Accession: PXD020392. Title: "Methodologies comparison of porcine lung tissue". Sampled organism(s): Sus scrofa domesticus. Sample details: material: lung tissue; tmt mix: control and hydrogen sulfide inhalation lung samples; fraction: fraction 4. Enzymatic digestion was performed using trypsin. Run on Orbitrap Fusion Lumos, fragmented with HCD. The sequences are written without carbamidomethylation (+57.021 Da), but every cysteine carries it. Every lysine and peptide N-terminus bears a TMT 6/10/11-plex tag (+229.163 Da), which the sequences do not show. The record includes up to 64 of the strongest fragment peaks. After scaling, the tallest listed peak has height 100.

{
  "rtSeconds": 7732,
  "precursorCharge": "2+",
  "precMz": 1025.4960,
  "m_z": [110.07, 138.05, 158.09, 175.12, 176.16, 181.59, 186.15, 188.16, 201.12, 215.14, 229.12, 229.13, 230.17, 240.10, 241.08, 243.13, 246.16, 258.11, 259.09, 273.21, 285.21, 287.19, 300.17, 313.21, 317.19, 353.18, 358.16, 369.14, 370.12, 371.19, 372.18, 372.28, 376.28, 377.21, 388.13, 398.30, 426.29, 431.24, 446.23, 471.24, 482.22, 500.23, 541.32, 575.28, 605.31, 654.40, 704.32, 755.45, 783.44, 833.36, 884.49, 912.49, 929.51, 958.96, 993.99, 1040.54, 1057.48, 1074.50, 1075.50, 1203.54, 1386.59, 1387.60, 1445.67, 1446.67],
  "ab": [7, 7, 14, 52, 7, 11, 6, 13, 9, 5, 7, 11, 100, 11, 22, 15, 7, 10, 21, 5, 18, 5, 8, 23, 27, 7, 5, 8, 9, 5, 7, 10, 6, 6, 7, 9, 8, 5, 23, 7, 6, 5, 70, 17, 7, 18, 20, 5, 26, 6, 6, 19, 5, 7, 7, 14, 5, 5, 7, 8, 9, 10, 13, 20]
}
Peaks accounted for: 175.12 is y1, 246.16 is y2, 317.19 is y3, 446.23 is y4, 575.28 is y5, 704.32 is y6, 833.36 is y7, 1074.50 is y9, 1203.54 is y10, 1445.67 is y12, 377.21 is b1, 605.31 is b3, 158.09 is y1-NH3, 229.13 is y2-NH3, 300.17 is y3-NH3, 1057.48 is y9-NH3, 426.29 is b2-CH4SO, 541.32 is b3-CH4SO, 654.40 is b4-CH4SO, 783.44 is b5-CH4SO, 912.49 is b6-CH4SO, 1040.54 is b7-CH4SO, 353.18 is internal-EQL-H2O, 358.16 is internal-DLE, 370.12 is internal-EEE-H2O, 371.19 is internal-EQL, 372.18 is internal-LEE, 388.13 is internal-EEE, 471.24 is internal-LDLE, 500.23 is internal-LEEQ, 230.17 is intact tag, 1075.50 is y9 iso1, 1446.67 is y12 iso1
Peptide call: M[Oxidation]LDLEEQLEEEEAAR
Conf.: secure, 99%
PTMs: oxidation on M1 | Chemical formula: C82[13C]4H141N20[15N]O34S | Error: -0.0 ppm | Explained intensity: 66% | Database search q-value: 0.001 | Termini: one end was not made by the enzyme | Order not fixed by the main ion series: L2-D3, L4-E5, Q7-L8